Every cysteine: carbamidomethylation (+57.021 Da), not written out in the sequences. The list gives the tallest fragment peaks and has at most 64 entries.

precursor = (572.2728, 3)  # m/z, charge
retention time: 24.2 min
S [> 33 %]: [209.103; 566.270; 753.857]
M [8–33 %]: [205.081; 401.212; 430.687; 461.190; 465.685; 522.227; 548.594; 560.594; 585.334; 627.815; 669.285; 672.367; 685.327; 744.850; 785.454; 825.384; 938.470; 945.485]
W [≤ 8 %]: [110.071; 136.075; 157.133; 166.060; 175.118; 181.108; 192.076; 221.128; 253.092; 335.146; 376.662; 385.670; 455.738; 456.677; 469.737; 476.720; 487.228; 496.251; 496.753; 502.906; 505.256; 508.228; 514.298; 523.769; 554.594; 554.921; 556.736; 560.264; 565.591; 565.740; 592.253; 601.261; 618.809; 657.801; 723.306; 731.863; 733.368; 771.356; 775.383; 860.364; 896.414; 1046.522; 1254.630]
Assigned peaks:
  110.07 Imm-H
  175.12 y1
  181.11 a2
  209.10 b2
  253.09 int. HD
  335.15 b6++
  376.66 b7-H2O++
  385.67 b7++
  401.21 y3
  456.68 b8-H2O++
  461.19 b4
  465.69 b8++
  502.91 y13+++
  514.30 y4
  522.23 b9++
  523.77 y9++
  548.59 y14+++
  556.74 b10-H2O++
  565.74 b10++
  566.27 p-H2O+++
  585.33 y5
  592.25 b11-H2O++
  601.26 b11++
  618.81 y11-H2O++
  627.82 y11++
  657.80 b12++
  669.29 b6
  672.37 y6
  685.33 y12++
  744.85 y13-H2O++
  753.86 y13++
  785.45 y7
  945.49 y8
  1046.52 y9
  1254.63 y11
Leading candidate: AHHDAHTCLSALPER
How sure: 0.99
Mods: only the fixed ones; Chemical formula: C71H111N25O23S; Matched intensity: 71%; Bond coverage: 12 of 14; Neutral mass: 1713.797 Da

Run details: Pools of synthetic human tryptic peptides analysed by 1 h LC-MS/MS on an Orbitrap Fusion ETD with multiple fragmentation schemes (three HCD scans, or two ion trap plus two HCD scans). Frag. method: HCD. Source: synthetic peptides.